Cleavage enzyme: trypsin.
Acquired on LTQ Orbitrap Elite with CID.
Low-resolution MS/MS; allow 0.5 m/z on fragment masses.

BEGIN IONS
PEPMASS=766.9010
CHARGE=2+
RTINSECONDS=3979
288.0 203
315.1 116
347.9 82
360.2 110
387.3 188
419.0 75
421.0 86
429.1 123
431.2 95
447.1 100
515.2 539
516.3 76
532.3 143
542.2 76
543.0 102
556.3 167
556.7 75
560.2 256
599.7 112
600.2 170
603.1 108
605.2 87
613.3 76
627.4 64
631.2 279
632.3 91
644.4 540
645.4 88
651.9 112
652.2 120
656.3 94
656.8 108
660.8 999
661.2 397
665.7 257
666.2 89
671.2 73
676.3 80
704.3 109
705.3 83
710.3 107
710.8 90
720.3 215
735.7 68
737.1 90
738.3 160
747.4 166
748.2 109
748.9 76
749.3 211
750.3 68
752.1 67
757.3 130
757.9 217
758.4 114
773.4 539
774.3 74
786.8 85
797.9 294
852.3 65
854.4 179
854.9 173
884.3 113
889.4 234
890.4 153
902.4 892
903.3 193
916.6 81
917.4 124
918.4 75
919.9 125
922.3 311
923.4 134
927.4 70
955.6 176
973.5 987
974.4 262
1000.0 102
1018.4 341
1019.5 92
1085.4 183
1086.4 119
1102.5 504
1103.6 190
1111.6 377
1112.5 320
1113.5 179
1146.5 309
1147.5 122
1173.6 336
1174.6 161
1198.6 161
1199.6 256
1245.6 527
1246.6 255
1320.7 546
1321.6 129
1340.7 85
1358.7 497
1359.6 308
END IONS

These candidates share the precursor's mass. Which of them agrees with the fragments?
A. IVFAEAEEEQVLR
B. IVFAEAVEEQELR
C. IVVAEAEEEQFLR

A. Counting the matched b and y ions gives 21 for A, 14 for B and 6 for C.

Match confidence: firm
Annotated peaks:
  360.2 b3
  387.3 y3
  431.2 b4
  515.2 y4
  516.3 y4 13C
  532.3 a5
  542.2 b5-H2O
  560.2 b5
  613.3 b6-H2O
  627.4 y5-NH3
  644.4 y5
  645.4 y5 13C
  660.8 y11++
  757.9 p-H2O++
  773.4 y6
  774.3 y6 13C
  889.4 b8
  890.4 b8 13C
  902.4 y7
  903.3 y7 13C
  973.5 y8
  974.4 y8 13C
  1018.4 b9
  1019.5 b9 13C
  1102.5 y9
  1103.6 y9 13C
  1146.5 b10
  1147.5 b10 13C
  1173.6 y10
  1174.6 y10 13C
  1245.6 b11
  1246.6 b11 13C
  1320.7 y11
  1321.6 y11 13C
  1340.7 b12-H2O
  1358.7 b12
  1359.6 b12 13C